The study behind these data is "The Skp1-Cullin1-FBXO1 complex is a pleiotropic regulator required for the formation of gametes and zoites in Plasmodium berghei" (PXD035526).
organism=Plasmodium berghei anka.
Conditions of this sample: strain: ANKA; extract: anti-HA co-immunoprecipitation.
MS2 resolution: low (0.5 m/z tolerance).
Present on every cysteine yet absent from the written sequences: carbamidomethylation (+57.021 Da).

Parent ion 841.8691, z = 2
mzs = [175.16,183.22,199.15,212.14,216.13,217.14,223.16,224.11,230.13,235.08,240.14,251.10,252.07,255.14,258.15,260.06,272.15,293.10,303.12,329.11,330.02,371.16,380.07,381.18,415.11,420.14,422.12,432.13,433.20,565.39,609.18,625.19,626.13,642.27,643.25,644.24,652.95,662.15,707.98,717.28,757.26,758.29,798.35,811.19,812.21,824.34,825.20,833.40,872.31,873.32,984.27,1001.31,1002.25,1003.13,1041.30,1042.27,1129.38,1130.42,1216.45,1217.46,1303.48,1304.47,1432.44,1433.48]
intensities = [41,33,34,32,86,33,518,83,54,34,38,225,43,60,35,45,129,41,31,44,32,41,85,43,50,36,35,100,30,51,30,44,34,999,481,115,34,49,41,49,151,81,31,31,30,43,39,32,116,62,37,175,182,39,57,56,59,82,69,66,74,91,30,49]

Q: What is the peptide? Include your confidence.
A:
- SYESSKEDDPICPR | 0.99

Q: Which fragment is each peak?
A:
- 642.27: y5
- 223.16: a2
- 643.25: y5 isotope
- 251.10: b2
- 1001.31: y8
- 757.26: y6
- 272.15: y2
- 872.31: y7
- 432.13: y3
- 380.07: b3
- 758.29: y6 isotope
- 1303.48: y11
- 1216.45: y10
- 1217.46: y10 isotope
- 873.32: y7 isotope
- 255.14: y2-NH3
- 1129.38: y9
- 1041.30: b9
- 415.11: y3-NH3
- 625.19: y5-NH3
- 175.16: y1
- 984.27: y8-NH3
- 798.35: y13++
- 811.19: b7
- 433.20: y3 isotope

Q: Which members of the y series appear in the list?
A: y1, y2, y3, y5, y6, y7, y8, y9, y10, y11 and y13.

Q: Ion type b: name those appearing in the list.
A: b2, b3, b7 and b9.

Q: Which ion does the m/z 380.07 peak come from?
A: m/z 380.07 corresponds to b3, i.e. the first 3 residues (SYE), charge 1+.